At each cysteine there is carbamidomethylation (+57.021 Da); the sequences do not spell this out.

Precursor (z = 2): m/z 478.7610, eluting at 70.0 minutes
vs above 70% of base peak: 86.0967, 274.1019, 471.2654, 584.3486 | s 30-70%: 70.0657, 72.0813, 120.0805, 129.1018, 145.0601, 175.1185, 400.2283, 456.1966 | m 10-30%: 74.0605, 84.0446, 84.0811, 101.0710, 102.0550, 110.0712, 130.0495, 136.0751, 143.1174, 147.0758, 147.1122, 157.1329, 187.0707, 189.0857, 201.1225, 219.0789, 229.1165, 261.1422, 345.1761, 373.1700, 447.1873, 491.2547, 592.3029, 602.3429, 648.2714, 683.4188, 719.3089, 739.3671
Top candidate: [Acetyl]-TGTALAQPR
ID confidence: 0.95
Other candidates: nothing close
PTMs: acetylation on the N-terminus; Theoretical neutral mass: 955.5087 Da; Precursor error: -1.3 ppm; Intensity explained: 43%; Cleavages seen: 4 of 8; Observed mass: 955.507 Da; Stretches of unproven order: T1-A4, Q7-P8
Fragment ions: 70.07 (imm. P), 74.06 (imm. T), 84.04 (imm. Q-NH3), 86.10 (imm. L/I), 101.07 (imm. Q), 175.12 (y1+), 345.18 (a4+), 373.17 (b4+), 400.23 (y3+), 471.27 (y4+), 584.35 (y5+)

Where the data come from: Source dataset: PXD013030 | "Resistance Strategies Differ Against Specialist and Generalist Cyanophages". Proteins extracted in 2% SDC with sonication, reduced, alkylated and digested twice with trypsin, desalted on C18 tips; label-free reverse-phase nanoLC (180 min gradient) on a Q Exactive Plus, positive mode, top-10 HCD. Recorded for this sample: organism: Synechococcus; treatment: cyanophage infection. Peptides were produced with trypsin as the protease. Peptide fragmentation: HCD.